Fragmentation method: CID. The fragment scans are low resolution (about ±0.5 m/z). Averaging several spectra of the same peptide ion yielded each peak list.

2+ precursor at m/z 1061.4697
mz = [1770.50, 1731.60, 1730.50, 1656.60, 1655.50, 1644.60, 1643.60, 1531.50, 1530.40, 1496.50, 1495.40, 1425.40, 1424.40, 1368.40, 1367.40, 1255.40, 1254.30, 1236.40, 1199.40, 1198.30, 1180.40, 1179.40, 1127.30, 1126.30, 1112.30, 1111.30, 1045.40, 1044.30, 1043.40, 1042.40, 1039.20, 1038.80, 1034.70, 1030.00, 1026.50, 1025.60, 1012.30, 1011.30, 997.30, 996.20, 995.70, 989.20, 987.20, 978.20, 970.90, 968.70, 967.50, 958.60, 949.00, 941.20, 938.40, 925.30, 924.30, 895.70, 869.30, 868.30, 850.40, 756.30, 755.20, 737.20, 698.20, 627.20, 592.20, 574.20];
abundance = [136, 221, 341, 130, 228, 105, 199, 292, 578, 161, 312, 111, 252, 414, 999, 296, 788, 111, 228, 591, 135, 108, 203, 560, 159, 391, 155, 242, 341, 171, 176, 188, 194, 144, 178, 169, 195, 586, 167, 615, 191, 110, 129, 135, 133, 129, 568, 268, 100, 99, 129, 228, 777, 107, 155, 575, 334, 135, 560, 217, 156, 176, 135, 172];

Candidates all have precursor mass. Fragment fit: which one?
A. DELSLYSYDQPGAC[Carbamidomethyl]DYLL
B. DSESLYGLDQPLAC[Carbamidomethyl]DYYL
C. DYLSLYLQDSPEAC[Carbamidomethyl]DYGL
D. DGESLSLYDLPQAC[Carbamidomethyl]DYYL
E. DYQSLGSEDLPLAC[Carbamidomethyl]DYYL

DYLSLYLQDSPEAC[Carbamidomethyl]DYGL, listed as C.

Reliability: 0.99
Fragment ions: 627.20 -> y5 | 698.20 -> y6 | 924.30 -> y8 | 1011.30 -> y9 | 1126.30 -> y10 | 1254.30 -> y11 | 1367.40 -> y12 | 1530.40 -> y13 | 1643.60 -> y14 | 1730.50 -> y15 | 592.20 -> b5 | 755.20 -> b6 | 868.30 -> b7 | 996.20 -> b8 | 1111.30 -> b9 | 1198.30 -> b10 | 1424.40 -> b12 | 1495.40 -> b13 | 1655.50 -> b14 | 1770.50 -> b15 | 574.20 -> b5-H2O | 737.20 -> b6-H2O | 978.20 -> b8-H2O | 1180.40 -> b10-H2O | 756.30 -> b6 M+1 | 869.30 -> b7 M+1 | 925.30 -> y8 M+1 | 997.30 -> b8 M+1 | 1012.30 -> y9 M+1 | 1112.30 -> b9 M+1 | 1127.30 -> y10 M+1 | 1199.40 -> b10 M+1 | 1255.40 -> y11 M+1 | 1368.40 -> y12 M+1 | 1425.40 -> b12 M+1 | 1496.50 -> b13 M+1 | 1531.50 -> y13 M+1 | 1644.60 -> y14 M+1 | 1656.60 -> b14 M+1 | 1731.60 -> y15 M+1